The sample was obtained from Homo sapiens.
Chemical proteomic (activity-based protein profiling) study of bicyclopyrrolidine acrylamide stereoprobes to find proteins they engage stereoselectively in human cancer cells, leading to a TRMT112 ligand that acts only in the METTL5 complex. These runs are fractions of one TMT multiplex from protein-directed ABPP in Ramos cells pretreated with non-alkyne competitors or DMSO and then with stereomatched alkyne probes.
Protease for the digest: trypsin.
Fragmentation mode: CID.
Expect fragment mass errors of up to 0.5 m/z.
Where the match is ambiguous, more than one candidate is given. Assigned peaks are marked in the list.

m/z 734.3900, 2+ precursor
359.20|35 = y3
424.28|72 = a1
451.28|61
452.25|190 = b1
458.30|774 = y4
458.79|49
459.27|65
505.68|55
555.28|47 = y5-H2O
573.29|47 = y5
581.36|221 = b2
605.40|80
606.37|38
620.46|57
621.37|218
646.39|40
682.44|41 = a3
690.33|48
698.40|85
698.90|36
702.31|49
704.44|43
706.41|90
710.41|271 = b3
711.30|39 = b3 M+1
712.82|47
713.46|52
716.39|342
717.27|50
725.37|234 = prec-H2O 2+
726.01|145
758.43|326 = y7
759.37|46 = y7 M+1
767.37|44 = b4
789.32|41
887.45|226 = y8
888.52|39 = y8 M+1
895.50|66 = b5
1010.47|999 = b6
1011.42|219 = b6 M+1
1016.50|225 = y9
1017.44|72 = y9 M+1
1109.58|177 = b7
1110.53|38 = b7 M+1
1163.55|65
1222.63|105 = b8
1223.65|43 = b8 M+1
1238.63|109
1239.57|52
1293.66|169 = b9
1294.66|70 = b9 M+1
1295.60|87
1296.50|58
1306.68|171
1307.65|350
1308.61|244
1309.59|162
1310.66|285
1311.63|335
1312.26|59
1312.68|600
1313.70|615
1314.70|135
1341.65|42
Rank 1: (tmtpro)-FEEGQDVLAR
Certainty: 99%
Calculated mass: 1466.7690 Da | Precursor error: -2.4 ppm | Explained intensity: 49% | Cleavages seen: 9 of 9 | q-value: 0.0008 | Protein: Metal-response element-binding transcription factor 2 (MTF2, Q9Y483) | Residues: 46-55 | Measured neutral mass: 1466.765 Da